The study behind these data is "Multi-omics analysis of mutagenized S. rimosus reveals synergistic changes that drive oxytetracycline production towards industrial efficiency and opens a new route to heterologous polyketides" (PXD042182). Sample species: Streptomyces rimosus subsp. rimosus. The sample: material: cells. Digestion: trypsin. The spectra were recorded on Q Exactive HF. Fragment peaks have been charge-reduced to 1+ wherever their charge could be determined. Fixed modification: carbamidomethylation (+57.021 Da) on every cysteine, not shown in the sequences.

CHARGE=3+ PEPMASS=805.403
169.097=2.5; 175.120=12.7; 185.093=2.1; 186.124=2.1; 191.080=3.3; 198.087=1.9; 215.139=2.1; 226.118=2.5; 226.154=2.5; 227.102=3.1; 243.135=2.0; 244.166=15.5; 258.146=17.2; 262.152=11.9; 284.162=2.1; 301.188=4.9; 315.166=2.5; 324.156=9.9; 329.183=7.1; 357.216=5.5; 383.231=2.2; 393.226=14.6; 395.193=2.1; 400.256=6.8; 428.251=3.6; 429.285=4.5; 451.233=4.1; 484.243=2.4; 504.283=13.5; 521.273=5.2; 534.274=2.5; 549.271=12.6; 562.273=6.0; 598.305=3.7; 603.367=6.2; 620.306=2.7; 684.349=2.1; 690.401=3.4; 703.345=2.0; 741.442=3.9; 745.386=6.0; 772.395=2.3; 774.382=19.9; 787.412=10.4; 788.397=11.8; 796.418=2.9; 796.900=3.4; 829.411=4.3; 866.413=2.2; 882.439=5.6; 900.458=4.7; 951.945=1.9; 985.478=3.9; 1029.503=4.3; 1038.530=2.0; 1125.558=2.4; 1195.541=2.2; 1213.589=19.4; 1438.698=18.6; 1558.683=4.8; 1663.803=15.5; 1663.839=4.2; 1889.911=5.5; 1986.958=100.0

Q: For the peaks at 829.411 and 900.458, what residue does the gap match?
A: The step is 71.047; alanine (A) has residue mass 71.037 and matches it.

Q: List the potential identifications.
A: SGLVAPPEPGAPGAPSEAGGNGDGKPK
Confidence: 99%
Other candidates: none

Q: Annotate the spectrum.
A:
169.097 → internal AP
185.093 → internal PS
186.124 → internal GK
226.118 → internal PGA
226.154 → y(2)-18
227.102 → internal PE
244.166 → y(2)
258.146 → b(3)
324.156 → internal PPE
357.216 → b(4)
395.193 → internal APPE
400.256 → a(5)
428.251 → b(5)
429.285 → y(4)
451.233 → internal PGAPGA
549.271 → internal PPEPGA
772.395 → y(8)
829.411 → y(9)
882.439 → y(10)-18
900.458 → y(10)
985.478 → y(22)-17^2
1029.503 → y(11)
1125.558 → b(26)-18^2
1213.589 → y(13)
1438.698 → y(16)
1663.803 → y(19)
1889.911 → y(21)
1986.958 → y(22)

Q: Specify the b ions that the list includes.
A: b3, b4 and b5.